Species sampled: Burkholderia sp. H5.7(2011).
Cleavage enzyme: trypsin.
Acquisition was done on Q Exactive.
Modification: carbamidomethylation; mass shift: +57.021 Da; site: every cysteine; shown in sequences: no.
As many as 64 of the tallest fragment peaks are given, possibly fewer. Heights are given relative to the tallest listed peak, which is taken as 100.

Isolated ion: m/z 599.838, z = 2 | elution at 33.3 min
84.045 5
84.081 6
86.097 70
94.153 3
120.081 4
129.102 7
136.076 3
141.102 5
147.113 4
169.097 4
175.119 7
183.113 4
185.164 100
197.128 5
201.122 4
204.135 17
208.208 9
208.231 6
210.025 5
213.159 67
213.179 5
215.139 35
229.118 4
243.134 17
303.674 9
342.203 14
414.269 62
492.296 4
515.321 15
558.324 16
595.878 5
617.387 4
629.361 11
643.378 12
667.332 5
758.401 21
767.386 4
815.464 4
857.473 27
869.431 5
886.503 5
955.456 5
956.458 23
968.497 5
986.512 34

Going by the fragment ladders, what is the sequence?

Precursor at m/z 599.838 and 2+, hence neutral mass 1197.661 Da.

y ladder, starting at 19.018 for water plus a proton, read from the C-terminus:
y1 147.113: +128.095 = K
y2 204.135: +57.022 = G
y4 414.269: +210.134 = tentatively L/I + P, order unknown
y5 515.321: +101.052 = T
y6 643.378: +128.057 = Q
y7 758.401: +115.023 = D
y8 857.473: +99.072 = V
y9 986.512: +129.039 = E
From the final y ion to the full peptide (MH+): 212.16 = tentatively L/I + V, order unknown

In the b series, reading runs from the N-terminus and begins at a proton (1.007):
b2 213.159: +212.152 = tentatively L/I + V, order unknown
b3 342.203: +129.044 = E

So far the sequence reads {212.152}EVDQT{210.134}GK, with masses in place of the unread parts.

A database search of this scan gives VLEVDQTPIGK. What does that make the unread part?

212.152: VL, 212.152 by calculation
210.134: PI, 210.137 by calculation
Calculated mass 1197.661 Da; observed 1197.661 Da.

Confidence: firm
Fragment matches: 147.113 -> y1, 204.135 -> y2, 414.269 -> y4, 515.321 -> y5, 643.378 -> y6, 758.401 -> y7, 857.473 -> y8, 986.512 -> y9, 213.159 -> b2, 342.203 -> b3, 129.102 -> y1-H2O, 968.497 -> y9-H2O, 667.332 -> b6-NH3, 767.386 -> b7-H2O, 185.164 -> a2, 201.122 -> int EV-CO, 215.139 -> int LE-CO, 229.118 -> int EV, 243.134 -> int LE, 84.045 -> immonium E-H2O, 84.081 -> immonium K-NH3, 86.097 -> immonium L/I